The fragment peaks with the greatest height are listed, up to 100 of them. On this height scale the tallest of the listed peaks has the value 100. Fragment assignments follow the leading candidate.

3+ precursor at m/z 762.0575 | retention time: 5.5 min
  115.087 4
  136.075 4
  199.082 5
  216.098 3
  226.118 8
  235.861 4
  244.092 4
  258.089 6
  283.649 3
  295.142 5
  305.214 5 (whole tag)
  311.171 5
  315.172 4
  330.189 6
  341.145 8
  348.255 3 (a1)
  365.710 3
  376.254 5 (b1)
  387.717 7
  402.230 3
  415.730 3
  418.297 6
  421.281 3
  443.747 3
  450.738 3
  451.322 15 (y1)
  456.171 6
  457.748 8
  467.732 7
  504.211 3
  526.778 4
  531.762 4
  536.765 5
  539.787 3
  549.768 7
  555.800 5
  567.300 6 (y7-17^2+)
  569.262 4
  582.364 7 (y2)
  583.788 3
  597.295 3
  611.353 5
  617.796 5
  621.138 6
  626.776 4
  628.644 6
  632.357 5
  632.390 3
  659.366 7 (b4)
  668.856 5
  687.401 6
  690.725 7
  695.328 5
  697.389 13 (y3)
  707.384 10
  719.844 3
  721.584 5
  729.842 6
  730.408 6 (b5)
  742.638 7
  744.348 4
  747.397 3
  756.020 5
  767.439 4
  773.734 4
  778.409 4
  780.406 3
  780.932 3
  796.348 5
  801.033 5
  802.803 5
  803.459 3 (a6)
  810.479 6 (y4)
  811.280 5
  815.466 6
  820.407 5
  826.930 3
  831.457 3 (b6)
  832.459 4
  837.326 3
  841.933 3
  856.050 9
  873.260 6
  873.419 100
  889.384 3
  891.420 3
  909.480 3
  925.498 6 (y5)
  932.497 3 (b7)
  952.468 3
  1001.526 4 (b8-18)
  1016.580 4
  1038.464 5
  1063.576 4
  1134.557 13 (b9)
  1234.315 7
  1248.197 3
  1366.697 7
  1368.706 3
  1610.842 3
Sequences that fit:
#1 [TMTpro]-AGPEATTSDPQDLDMK[TMTpro] (high)
Modified residues: a TMTpro tag on the N-terminus and a TMTpro tag on K16
Calculated monoisotopic mass: 2283.1550 Da
Explained intensity: 18%
Bonds covered: 11 of 15
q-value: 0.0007
From protein: Paralemmin-1 (PALM, O75781)
Residues: 362-377
Peptide ends: one end was not made by the enzyme
Order not fixed by the main ion series: G2-E4, S8-D9, P10-Q11

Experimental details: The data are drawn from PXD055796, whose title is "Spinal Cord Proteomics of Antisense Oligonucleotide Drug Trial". Sample: Homo sapiens. Conditions of this sample: run type: fraction series; material: spinal cord tissue; extract: high-pH reversed-phase peptide fraction; fraction: 43. Proteins were cut into peptides with trypsin. Mass spectrometer Orbitrap Astral, fragmentation HCD.